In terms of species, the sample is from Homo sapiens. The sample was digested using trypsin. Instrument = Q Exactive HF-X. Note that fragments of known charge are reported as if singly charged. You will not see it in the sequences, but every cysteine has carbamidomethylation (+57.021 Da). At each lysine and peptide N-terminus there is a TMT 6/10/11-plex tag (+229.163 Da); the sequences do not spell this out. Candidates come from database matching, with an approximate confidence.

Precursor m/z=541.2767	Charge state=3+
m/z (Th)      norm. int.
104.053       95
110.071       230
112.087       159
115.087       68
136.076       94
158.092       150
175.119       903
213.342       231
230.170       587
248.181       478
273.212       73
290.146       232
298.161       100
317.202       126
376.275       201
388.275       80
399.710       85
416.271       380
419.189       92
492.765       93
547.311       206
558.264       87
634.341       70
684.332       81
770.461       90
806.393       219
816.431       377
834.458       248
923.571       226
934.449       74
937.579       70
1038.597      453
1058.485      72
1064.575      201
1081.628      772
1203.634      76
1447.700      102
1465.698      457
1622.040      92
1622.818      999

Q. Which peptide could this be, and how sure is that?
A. SVMSGDQLREDR (99%)

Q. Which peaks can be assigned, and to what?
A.
| m/z | ion |
|---|---|
| 175.119 | y1 |
| 230.170 | intact tag |
| 416.271 | b2 |
| 816.431 | y6 |
| 290.146 | y2 |
| 806.393 | b6 |
| 547.311 | b3 |
| 112.087 | imm(R-NH3) |
| 158.092 | y1-NH3 |
| 317.202 | b1 |
| 1447.700 | b11 |
| 104.053 | imm(M) |
| 419.189 | y3 |
| 558.264 | y4-NH3 |
| 399.710 | y6-H2O^2 |
| 388.275 | a2 |
| 1203.634 | b9 |
| 934.449 | b7 |
| 1058.485 | y9-NH3 |
| 634.341 | b4 |

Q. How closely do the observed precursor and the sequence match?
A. The theoretical m/z is 541.2770, which gives an error of -0.6 ppm.

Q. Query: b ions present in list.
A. b1, b2, b3, b4, b6, b7, b9 and b11.

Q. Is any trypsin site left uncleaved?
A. 1 in total, after R9.